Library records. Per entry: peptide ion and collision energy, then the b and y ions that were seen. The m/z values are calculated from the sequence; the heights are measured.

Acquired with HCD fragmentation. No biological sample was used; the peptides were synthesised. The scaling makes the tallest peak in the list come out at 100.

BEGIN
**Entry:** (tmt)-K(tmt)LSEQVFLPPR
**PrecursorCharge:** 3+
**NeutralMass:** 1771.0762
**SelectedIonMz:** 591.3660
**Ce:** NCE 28
m/e,Rel. Int.,assignment
175.119,16,y1
272.172,2,y2
294.218,11,b1^2
350.760,16,b2^2
369.224,39,y3
394.276,16,b3^2
458.797,43,b4^2
482.309,13,y4
522.826,64,b5^2
572.361,100,b6^2
629.377,38,y5
645.895,96,b7^2
702.437,83,b8^2
728.445,14,y6
750.963,3,b9^2
799.490,4,b10^2
856.504,12,y7
985.547,3,y8
1072.579,5,y9
END

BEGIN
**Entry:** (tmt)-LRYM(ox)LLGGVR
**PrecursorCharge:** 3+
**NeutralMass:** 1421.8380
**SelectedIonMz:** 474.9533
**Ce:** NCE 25
m/e,Rel. Int.,assignment
175.119,77,y1
250.181,14,b2^2
251.161,6,y5^2
331.209,5,y3
331.713,3,b3^2
343.254,3,b1
381.221,2,y7^2
388.230,68,y4
405.231,10,b4^2
461.773,8,b5^2
462.752,2,y8^2
501.314,52,y5
518.315,7,b6^2
540.803,3,y9^2
546.826,11,b7^2
575.336,56,b8^2
614.398,28,y6
624.870,100,b9^2
761.434,3,y7
924.497,2,y8
1149.665,5,b8
END

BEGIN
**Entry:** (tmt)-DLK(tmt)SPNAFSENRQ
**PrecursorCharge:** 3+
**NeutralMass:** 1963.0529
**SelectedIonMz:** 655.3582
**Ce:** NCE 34
m/e,Rel. Int.,assignment
147.076,27,y1
303.178,10,y2
345.197,100,b1
408.273,58,b3^2
417.220,85,y3
451.789,83,b4^2
458.281,22,b2
500.316,3,b5^2
531.752,3,y9^2
546.263,7,y4
557.337,89,b6^2
592.856,87,b7^2
633.295,22,y5
666.390,48,b8^2
709.906,23,b9^2
753.897,10,y11^2
774.427,33,b10^2
780.363,16,y6
810.439,34,y12^2
831.449,20,b11^2
851.401,13,y7
902.571,5,b4
965.444,6,y8
1062.496,28,y9
1149.528,14,y10
END

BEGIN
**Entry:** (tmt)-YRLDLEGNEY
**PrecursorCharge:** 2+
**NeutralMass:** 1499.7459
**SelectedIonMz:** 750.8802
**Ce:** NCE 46
m/e,Rel. Int.,assignment
182.081,75,y1
393.234,67,b1
445.768,8,b5^2
510.290,25,b6^2
538.801,12,b7^2
549.335,29,b2
662.419,21,b3
777.446,100,b4
890.530,12,b5
1019.572,21,b6
1076.594,17,b7
END

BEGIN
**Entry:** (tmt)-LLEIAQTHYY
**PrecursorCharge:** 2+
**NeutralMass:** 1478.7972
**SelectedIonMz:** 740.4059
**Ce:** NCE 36
m/e,Rel. Int.,assignment
182.081,2,y1
343.254,21,b1
345.145,12,y2
456.338,19,b2
482.203,20,y3
568.337,20,b8^2
583.251,6,y4
585.381,88,b3
649.869,8,b9^2
698.465,100,b4
711.310,1,y5
769.502,99,b5
782.347,3,y6
895.431,1,y7
897.561,99,b6
998.608,92,b7
1135.667,2,b8
1137.557,2,y9
END

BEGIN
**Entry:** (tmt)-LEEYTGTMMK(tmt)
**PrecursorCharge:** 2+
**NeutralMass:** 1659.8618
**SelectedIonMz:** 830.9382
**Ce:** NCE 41
m/e,Rel. Int.,assignment
343.254,81,b1
376.276,65,y1
472.297,94,b2
507.316,34,y2
601.339,100,b3
638.357,22,y3
739.404,9,y4
764.403,34,b4
796.426,23,y5
865.450,20,b5
897.474,17,y6
922.472,22,b6
1023.520,19,b7
1060.537,9,y7
1154.560,6,b8
1189.579,3,y8
1285.601,2,b9
1318.622,5,y9
END

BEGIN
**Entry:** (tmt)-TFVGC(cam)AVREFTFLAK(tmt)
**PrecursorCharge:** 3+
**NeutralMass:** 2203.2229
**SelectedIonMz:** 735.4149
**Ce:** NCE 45
m/e,Rel. Int.,assignment
331.218,93,b1
376.276,99,y1
447.313,100,y2
478.286,98,b2
560.397,53,y3
560.810,12,b8^2
577.355,66,b3
625.332,4,b9^2
634.376,53,b4
670.400,2,y9^2
698.866,4,b10^2
705.919,1,y10^2
707.465,34,y4
749.390,11,b11^2
785.934,2,y11^2
794.407,72,b5
808.513,24,y5
814.445,7,y12^2
822.924,8,b12^2
863.979,3,y13^2
865.444,83,b6
879.466,6,b13^2
937.513,9,y14^2
955.581,14,y6
964.512,30,b7
1084.624,12,y7
1497.772,2,b11
1627.883,4,y12
1644.841,7,b12
END

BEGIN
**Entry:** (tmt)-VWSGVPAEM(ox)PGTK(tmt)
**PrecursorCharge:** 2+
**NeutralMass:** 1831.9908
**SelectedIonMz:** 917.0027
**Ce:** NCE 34
m/e,Rel. Int.,assignment
329.239,72,b1
376.276,32,y1
477.323,7,y2
515.318,22,b2
534.345,4,y3
538.286,5,y8^2
602.350,17,b3
616.331,2,y10^2
631.398,99,y4
659.371,49,b4
758.440,100,b5
778.433,7,y5
907.476,4,y6
926.530,6,b7
1055.572,14,b8
1075.566,31,y8
1202.608,7,b9
1231.655,2,y10
1318.687,4,y11
1504.767,5,y12
END

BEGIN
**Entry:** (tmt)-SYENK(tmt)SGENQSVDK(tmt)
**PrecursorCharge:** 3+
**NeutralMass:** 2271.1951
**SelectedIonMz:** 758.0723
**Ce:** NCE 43
m/e,Rel. Int.,assignment
317.202,38,b1
376.276,100,y1
480.266,15,b2
491.303,31,y2
540.808,6,b5^2
584.324,5,b6^2
590.371,12,y3
609.308,19,b3
612.835,6,b7^2
677.403,19,y4
723.351,11,b4
734.378,9,b9^2
798.407,7,b10^2
805.462,4,y5
841.923,3,b11^2
919.505,7,y6
948.971,2,b13^2
1105.569,4,y8
1192.601,4,y9
END

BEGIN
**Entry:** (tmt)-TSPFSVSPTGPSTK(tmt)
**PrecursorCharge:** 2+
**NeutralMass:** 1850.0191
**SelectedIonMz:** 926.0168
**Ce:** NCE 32
m/e,Rel. Int.,assignment
331.218,44,b1
376.276,36,y1
418.250,76,b2
458.769,4,y7^2
477.323,18,y2
502.285,4,y8^2
515.303,1,b3
564.355,3,y3
661.408,38,y4
662.371,23,b4
717.396,9,y12^2
718.430,45,y5
749.403,46,b5
760.912,4,y13^2
819.477,12,y6
848.472,52,b6
916.530,100,y7
935.504,54,b7
1003.562,78,y8
1032.556,1,b8
1102.631,13,y9
1133.604,10,b9
1189.663,15,y10
1190.625,13,b10
1336.731,4,y11
1374.710,3,b12
1433.784,26,y12
1475.758,4,b13
1520.816,9,y13
END

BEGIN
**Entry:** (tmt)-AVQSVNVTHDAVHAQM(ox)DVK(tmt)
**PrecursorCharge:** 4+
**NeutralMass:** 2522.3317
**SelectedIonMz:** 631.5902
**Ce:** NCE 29
m/e,Rel. Int.,assignment
301.207,5,b1
369.207,5,y4^2
376.276,65,y1
400.276,20,b2
433.236,10,y5^2
468.755,10,y6^2
475.344,50,y2
499.256,25,y11^3
528.334,40,b3
529.953,20,b13^3
532.938,20,y12^3
537.284,20,y7^2
553.632,15,b14^3
565.961,10,y13^3
583.330,10,b9^2
590.371,50,y3
596.318,35,b15^3
603.975,15,y14^3
615.366,100,b4
622.337,15,y9^2
640.843,30,b10^2
645.330,10,b16^3
676.362,45,b11^2
679.850,40,y10^2
683.672,20,b17^3
714.435,50,b5
725.896,60,b12^2
737.406,35,y4
748.380,70,y11^2
794.426,30,b13^2
798.904,65,y12^2
828.478,90,b6
829.944,15,b14^2
848.438,20,y13^2
865.465,15,y5
905.459,30,y14^2
927.546,25,b7
936.502,15,y6
1028.594,20,b8
1073.561,15,y7
1074.539,10,b18^2
END

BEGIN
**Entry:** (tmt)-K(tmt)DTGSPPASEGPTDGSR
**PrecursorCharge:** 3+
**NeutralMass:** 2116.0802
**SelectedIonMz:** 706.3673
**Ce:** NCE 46
m/e,Rel. Int.,assignment
175.119,43,y1
262.151,5,y2
294.218,5,b1^2
319.172,100,y3
351.731,53,b2^2
402.255,12,b3^2
430.766,16,b4^2
434.199,8,y4
474.282,12,b5^2
522.808,6,b6^2
535.247,4,y5
571.335,1,b7^2
587.428,9,b1
606.853,2,b8^2
629.289,1,y13^2
632.300,6,y6
689.321,24,y7
702.455,17,b2
818.364,2,y8
860.524,7,b4
905.396,7,y9
947.556,5,b5
976.433,8,y10
1073.486,8,y11
1170.539,2,y12
END

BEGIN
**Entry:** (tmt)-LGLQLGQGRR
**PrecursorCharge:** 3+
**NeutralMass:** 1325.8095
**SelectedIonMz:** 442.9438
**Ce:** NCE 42
m/e,Rel. Int.,assignment
175.119,60,y1
194.624,3,y3^2
258.654,2,y4^2
287.164,6,y5^2
343.254,21,b1
343.706,5,y6^2
388.242,4,y3
400.276,100,b2
407.736,3,y7^2
492.789,10,y9^2
513.360,53,b3
516.300,2,y4
573.322,8,y5
576.856,2,b9^2
641.418,17,b4
686.406,3,y6
END